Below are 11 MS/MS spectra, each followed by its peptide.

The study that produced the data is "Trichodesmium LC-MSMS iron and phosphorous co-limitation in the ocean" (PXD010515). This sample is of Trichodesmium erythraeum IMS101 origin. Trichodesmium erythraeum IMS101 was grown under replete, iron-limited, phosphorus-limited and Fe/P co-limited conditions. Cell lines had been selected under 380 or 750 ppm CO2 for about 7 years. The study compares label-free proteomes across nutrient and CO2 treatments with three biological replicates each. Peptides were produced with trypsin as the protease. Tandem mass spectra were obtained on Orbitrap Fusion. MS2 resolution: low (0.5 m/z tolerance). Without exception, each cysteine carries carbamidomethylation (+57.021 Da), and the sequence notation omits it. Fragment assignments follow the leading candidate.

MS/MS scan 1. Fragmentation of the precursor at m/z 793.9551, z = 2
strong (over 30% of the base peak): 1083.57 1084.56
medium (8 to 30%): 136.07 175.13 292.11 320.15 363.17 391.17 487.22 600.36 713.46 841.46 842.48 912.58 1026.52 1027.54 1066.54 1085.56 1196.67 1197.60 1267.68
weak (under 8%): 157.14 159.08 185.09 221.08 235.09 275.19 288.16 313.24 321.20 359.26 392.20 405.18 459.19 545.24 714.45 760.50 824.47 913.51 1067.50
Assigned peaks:
136.07	immonium Y
175.13	y1
288.16	y2
292.11	a3
320.15	b3
359.26	y3
363.17	a4
391.17	b4
487.22	y4
600.36	y5
713.46	y6
714.45	y6 M+1
824.47	y7-NH3
841.46	y7
842.48	y7 M+1
912.58	y8
913.51	y8 M+1
1026.52	y9
1027.54	y9 M+1
1066.54	y10-NH3
1067.50	y10-NH3 M+1
1083.57	y10
1084.56	y10 M+1
1196.67	y11
1197.60	y11 M+1
1267.68	y12
Sequence: VGYAIGNAQLIQALR
Probability: 99%
Alternatives: nothing close
Error: +1.0 ppm
Intensity explained: 85%
Species: Trichodesmium erythraeum

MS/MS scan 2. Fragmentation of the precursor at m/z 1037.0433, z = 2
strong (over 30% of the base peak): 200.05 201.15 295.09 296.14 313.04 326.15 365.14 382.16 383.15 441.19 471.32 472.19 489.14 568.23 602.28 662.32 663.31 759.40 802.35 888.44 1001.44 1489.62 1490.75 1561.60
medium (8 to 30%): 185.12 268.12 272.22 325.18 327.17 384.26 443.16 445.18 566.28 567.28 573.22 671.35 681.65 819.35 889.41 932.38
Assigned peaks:
200.05	b2
295.09	b3-H2O
296.14	b3-NH3
313.04	b3
382.16	b4-H2O
566.28	b6-H2O
567.28	b6-NH3
671.35	y5-NH3
759.40	y6
888.44	y7
889.41	y7 M+1
1001.44	y8
1489.62	y12
1490.75	y12 M+1
Sequence: QAISLAPNNYIEAQNWLK
Probability: 90%
Alternatives: nothing close
Error: +1.4 ppm
Intensity explained: 40%
Species: Trichodesmium erythraeum

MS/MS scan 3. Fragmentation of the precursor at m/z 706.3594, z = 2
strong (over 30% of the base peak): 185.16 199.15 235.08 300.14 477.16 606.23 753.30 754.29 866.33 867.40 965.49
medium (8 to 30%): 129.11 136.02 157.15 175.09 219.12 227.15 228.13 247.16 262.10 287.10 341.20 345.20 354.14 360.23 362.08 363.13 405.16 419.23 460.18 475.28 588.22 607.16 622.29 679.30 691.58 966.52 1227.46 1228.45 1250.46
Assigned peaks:
129.11	y1-H2O
157.15	a2
185.16	b2
262.10	y2
300.14	b3
345.20	y3-H2O
363.13	y3
419.23	a4
460.18	y4-NH3
477.16	y4
588.22	y5-H2O
606.23	y5
607.16	y5 M+1
753.30	y6
754.29	y6 M+1
866.33	y7
867.40	y7 M+1
965.49	y8
966.52	y8 M+1
1227.46	y10
Sequence: IADFVLFENTDK
Probability: 99%
Alternatives: nothing close
Error: +0.8 ppm
Intensity explained: 63%

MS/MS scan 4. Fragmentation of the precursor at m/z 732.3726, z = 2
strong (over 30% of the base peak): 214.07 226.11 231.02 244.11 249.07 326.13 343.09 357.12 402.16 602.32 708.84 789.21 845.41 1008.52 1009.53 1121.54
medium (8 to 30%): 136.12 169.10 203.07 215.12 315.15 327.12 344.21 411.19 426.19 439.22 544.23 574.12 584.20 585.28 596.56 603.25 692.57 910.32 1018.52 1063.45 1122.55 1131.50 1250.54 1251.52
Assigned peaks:
136.12	immonium Y
214.07	b2
226.11	y2-H2O
244.11	y2
315.15	y3 or a3
326.13	b3-NH3
343.09	b3
402.16	y4
439.22	b4-NH3
584.20	y6-H2O
602.32	y6
603.25	y6 M+1
845.41	y8
1008.52	y9
1009.53	y9 M+1
1121.54	y10
1122.55	y10 M+1
1131.50	b10-H2O
1250.54	y11
Sequence: VNELYNETVSAPK
Probability: 99%
Alternatives: nothing close
Error: +0.2 ppm
Intensity explained: 60%
Species: Trichodesmium erythraeum

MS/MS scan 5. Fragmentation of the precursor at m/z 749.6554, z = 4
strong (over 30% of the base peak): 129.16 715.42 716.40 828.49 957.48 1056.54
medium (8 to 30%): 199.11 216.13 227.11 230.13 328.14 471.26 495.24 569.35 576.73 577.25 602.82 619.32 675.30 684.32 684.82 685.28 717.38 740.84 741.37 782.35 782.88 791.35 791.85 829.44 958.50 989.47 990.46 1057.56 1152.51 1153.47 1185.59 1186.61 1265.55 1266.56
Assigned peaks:
199.11	b2-NH3
216.13	b2
471.26	y4-H2O
602.82	b11^2
684.82	b12^2
715.42	y6
716.40	y6 M+1
741.37	b13^2
782.35	b14-H2O^2
791.35	b14^2
828.49	y7
829.44	y7 M+1
957.48	y8
958.50	y8 M+1
1056.54	y9
1185.59	y10
Sequence: SKPEIAAHLQEYLTTQEVELPETLKK
Probability: 90%
Alternatives: nothing close
Error: +0.4 ppm
Intensity explained: 49%
Species: Trichodesmium erythraeum

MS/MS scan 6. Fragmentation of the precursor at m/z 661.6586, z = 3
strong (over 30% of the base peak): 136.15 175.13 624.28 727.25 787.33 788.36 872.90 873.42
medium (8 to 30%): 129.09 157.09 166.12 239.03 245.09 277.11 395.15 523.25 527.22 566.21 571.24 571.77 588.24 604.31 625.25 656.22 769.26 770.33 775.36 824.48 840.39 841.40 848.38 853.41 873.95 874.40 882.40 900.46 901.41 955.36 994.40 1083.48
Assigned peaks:
136.15	immonium Y
157.09	y1-H2O
175.13	y1
277.11	b2
395.15	y3
523.25	y4
527.22	b4
624.28	y5
625.25	y5 M+1
656.22	b5
727.25	b6
769.26	y6-H2O
787.33	y6
788.36	y6 M+1
840.39	b7
882.40	y7-H2O
900.46	y7
901.41	y7 M+1
955.36	b8
1083.48	b9
Sequence: FEIHEALDQLYTQGYR
Probability: 99%
Alternatives: nothing close
Error: +0.3 ppm
Intensity explained: 61%
Species: Trichodesmium erythraeum

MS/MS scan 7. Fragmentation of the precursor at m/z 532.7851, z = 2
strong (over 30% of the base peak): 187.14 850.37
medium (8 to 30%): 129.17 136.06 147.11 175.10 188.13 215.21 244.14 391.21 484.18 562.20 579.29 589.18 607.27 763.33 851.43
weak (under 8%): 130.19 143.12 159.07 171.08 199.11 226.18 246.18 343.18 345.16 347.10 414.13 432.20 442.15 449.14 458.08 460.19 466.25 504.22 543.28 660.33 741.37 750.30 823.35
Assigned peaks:
129.17	y1-H2O
147.11	y1
187.14	a2
215.21	b2
226.18	y2-H2O
244.14	y2
391.21	y3
504.22	y4
543.28	b6-H2O
763.33	y7
850.37	y8
851.43	y8 M+1
Sequence: TISGSDLFPK
Probability: 99%
Alternatives: nothing close
Error: +0.6 ppm
Intensity explained: 55%
Species: Trichodesmium erythraeum

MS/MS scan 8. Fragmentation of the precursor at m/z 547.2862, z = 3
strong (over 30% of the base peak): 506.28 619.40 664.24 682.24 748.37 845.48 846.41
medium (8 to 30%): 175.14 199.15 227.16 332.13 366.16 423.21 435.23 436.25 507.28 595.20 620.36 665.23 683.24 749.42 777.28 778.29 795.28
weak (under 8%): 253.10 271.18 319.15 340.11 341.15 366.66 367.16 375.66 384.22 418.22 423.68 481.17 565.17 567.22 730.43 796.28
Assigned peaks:
175.14	y1
271.18	y2-NH3
366.16	b3
418.22	y3-NH3
423.21	y7^2
435.23	y3
481.17	b4
506.28	y4
507.28	y4 M+1
567.22	a5
595.20	b5
619.40	y5
620.36	y5 M+1
664.24	b6-H2O
682.24	b6
683.24	b6 M+1
730.43	y6-H2O
748.37	y6
749.42	y6 M+1
777.28	b7-H2O
778.29	b7-H2O M+1
795.28	b7
796.28	b7 M+1
845.48	y7
846.41	y7 M+1
Sequence: VEHDNSLPEIAFIR
Probability: 99%
Alternatives: nothing close
Error: +0.1 ppm
Intensity explained: 81%
Species: Trichodesmium erythraeum

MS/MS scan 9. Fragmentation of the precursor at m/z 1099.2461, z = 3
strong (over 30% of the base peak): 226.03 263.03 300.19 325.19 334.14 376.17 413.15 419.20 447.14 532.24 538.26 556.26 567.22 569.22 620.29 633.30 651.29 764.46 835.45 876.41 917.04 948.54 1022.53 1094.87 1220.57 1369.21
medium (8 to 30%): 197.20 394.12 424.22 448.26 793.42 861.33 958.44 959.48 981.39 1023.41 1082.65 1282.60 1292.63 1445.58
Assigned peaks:
263.03	b2
334.14	b3
447.14	b4
448.26	b4 M+1
620.29	y6
917.04	b19-H2O^2
1022.53	y10
1023.41	y10 M+1
1220.57	y12
1369.21	y28^2
1445.58	y14
Sequence: FDAILPPAQGSILAIGASQPQVVATDDGM(+15.99)IGVK
Probability: 90%
Alternatives: nothing close
Error: -0.2 ppm
Intensity explained: 31%
Species: Trichodesmium erythraeum

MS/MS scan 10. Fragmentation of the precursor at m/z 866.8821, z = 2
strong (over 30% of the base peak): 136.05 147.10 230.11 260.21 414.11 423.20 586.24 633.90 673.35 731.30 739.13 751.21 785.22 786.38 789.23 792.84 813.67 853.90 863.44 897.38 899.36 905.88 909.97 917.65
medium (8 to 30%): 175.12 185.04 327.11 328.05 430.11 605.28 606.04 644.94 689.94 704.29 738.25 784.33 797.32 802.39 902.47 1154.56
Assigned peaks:
136.05	immonium Y
147.10	y1
230.11	b2
260.21	y2
327.11	b3-NH3
414.11	b4-NH3
423.20	y3
586.24	y4
673.35	y5
786.38	y6
Sequence: DNNSNNCQISYYLK
Probability: 99%
Alternatives: nothing close
Error: -1.5 ppm
Intensity explained: 35%
Species: Trichodesmium erythraeum

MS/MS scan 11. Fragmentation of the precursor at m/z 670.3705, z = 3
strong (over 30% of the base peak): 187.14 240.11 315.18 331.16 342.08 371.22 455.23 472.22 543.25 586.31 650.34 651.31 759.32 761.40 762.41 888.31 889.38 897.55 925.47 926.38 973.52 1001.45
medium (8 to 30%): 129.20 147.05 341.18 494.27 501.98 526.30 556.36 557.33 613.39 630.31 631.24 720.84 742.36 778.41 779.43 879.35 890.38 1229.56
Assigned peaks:
147.05	y1
187.14	a2
315.18	a3
331.16	y3
455.23	b4-NH3
472.22	b4
494.27	y4
543.25	b9^2
650.34	y6
778.41	y7
925.47	y8
Sequence: TLKEILEQEFQGVYALK
Probability: 99%
Alternatives: nothing close
Error: +0.8 ppm
Intensity explained: 27%
Species: Trichodesmium erythraeum